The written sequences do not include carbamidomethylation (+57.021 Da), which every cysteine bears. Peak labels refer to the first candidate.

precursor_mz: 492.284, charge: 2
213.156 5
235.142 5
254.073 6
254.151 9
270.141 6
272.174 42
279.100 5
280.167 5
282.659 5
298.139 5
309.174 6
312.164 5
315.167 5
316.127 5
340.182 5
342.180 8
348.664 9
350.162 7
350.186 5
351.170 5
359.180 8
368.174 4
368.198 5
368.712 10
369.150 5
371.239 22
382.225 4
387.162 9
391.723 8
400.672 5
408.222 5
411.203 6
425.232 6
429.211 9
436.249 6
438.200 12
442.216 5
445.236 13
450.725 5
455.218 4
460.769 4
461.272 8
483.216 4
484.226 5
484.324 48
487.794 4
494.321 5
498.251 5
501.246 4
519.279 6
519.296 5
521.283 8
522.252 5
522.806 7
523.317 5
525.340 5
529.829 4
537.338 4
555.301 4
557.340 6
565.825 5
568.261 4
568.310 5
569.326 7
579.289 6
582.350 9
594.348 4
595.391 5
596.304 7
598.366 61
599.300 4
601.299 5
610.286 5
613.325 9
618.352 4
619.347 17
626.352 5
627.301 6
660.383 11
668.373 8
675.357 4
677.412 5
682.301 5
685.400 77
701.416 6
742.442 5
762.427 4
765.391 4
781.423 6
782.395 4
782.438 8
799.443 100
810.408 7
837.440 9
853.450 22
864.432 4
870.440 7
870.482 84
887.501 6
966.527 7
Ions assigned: 272.174 y2, 315.167 int SNL, 316.127 int NSN, 368.198 b4-H2O, 371.239 y3, 387.162 int ANSN, 429.211 int NSNL, 483.216 b5-NH3, 484.324 y4, 596.304 b6-NH3, 598.366 y5, 613.325 b6, 668.373 y6-NH3, 685.400 y6, 781.423 y7-H2O, 799.443 y7, 853.450 y8-NH3, 870.482 y8
Candidates, best first: {"IANSNLVPR": 0.99}
Mods: none
Intensity explained: 52%
Source protein: Urocanate hydratase (hutU, B8H2R9)
Organism: Caulobacter vibrioides
Neutral mass: 982.553 Da
Stretches of unproven order: P8-R9

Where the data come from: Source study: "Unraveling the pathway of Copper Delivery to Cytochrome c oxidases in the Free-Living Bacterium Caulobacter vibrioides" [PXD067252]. This one is from Caulobacter vibrioides NA1000. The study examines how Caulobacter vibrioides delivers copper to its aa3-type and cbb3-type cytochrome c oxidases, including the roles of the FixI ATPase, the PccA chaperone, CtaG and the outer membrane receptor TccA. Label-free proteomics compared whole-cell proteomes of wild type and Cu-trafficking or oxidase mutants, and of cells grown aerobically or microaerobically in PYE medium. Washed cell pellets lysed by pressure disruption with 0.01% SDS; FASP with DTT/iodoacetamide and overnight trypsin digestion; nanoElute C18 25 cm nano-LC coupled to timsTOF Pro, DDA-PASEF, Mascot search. Conditions of this sample: strain: NA1000; material: whole cells. Proteins were subjected to digestion with trypsin. The peptides were measured on timsTOF Pro.